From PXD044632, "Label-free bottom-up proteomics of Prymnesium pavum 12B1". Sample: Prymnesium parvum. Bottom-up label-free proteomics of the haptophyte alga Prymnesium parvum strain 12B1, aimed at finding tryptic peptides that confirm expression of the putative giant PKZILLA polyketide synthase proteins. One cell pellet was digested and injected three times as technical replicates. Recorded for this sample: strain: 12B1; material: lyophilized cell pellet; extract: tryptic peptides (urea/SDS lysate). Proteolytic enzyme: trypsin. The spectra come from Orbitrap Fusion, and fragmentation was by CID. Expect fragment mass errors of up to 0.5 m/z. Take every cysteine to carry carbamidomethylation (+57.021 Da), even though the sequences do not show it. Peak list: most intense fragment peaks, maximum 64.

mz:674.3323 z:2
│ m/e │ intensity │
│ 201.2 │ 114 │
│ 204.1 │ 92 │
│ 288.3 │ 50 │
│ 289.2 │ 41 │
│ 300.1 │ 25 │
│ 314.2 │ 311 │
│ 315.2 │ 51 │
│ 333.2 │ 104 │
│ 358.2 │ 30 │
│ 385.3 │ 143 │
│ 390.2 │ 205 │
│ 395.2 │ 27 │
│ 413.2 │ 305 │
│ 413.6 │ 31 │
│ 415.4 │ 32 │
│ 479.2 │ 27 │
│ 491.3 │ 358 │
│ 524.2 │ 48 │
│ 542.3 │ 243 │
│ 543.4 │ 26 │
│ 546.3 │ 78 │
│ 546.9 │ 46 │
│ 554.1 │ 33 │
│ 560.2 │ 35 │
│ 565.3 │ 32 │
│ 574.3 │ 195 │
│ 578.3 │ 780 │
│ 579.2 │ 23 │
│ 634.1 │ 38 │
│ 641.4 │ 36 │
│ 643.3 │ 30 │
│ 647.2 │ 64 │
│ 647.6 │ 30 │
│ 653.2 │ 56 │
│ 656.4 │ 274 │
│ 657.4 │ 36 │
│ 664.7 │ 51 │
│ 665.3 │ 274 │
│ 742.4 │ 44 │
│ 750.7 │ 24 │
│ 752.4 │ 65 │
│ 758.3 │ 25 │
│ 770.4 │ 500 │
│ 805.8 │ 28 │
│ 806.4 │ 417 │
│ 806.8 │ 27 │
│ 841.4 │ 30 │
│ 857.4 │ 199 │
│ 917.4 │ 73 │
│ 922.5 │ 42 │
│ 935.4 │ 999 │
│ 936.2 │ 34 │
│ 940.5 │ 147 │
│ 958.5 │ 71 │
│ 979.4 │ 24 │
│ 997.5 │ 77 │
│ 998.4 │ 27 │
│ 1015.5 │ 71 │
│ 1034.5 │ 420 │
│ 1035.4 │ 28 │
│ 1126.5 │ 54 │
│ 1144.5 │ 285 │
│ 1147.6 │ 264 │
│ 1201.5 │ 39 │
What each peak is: 204.1 (y2 +GK), 333.2 (y3 +E), 390.2 (y4 +G), 491.3 (y5 +T), 578.3 (y6 +S), 806.4 (y8 +EV), 935.4 (y9 +E), 1034.5 (y10 +V), 1147.6 (y11 +L), 574.3 (y11++), 201.2 (b2 +AE), 314.2 (b3 +L), 413.2 (b4 +V), 542.3 (b5 +E), 770.4 (b7 +EV), 857.4 (b8 +S), 958.5 (b9 +T), 1015.5 (b10 +G), 1144.5 (b11 +E), 1201.5 (b12 +G), 560.2 (y6-H2O), 917.4 (y9-H2O), 524.2 (b5-H2O), 653.2 (b6-H2O), 752.4 (b7-H2O), 940.5 (b9-H2O), 997.5 (b10-H2O), 1126.5 (b11-H2O), 385.3 (a4), 643.3 (a6), 742.4 (a7), 665.3 (prec-H2O++), 543.4 (b5 isotope), 579.2 (y6 isotope), 998.4 (b10-H2O isotope), 1035.4 (y10 isotope)
Hits:
#1 AELVEEVSTGEGK [very high, 99%]
Mods: none | Calculated monoisotopic mass: 1346.6565 Da | Precursor error: -4.8 ppm | Matched intensity: 85% | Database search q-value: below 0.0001 | Residues whose order the peaks leave open: A1-E2, E6-V7